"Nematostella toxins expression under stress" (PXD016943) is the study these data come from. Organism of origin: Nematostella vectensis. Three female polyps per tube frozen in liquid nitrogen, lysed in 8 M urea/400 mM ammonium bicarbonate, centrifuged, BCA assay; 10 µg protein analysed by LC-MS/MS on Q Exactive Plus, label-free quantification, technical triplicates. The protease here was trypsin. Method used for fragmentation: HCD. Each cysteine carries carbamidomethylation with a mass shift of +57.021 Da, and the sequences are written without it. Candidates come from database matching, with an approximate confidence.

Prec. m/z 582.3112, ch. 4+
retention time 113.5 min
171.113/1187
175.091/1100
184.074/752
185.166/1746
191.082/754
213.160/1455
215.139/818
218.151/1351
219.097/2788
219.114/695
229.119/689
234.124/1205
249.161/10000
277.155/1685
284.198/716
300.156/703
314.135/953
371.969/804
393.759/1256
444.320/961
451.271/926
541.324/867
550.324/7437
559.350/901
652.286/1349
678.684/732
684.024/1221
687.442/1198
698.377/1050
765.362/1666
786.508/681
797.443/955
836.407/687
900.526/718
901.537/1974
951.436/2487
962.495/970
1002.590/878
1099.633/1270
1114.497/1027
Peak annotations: 218.151 -> y2 +AK | 444.320 -> y4 +LL | 559.350 -> y5 +D | 687.442 -> y6 +K | 786.508 -> y7 +V | 393.759 -> y7++ | 901.537 -> y8 +D | 451.271 -> y8++ | 1002.590 -> y9 +T | 1099.633 -> y10 +P | 550.324 -> y10++ | 684.024 -> y19+++ | 277.155 -> b2 +LY | 249.161 -> a2 | 185.166 -> internal-VL-CO | 213.160 -> internal-VL | 229.119 -> internal-DL | 284.198 -> internal-VLA | 300.156 -> internal-LAD | 314.135 -> internal-DPT
Leading candidate: LYWGGHDVLADPTDVKDLLAK [high, 90%]
Mods: none
Mass error: +6.5 ppm
Observed mass: 2325.216 Da
Cleavage: one end was not made by the enzyme
Order taken from the database: L1-Y2, W3-D11, A20-K21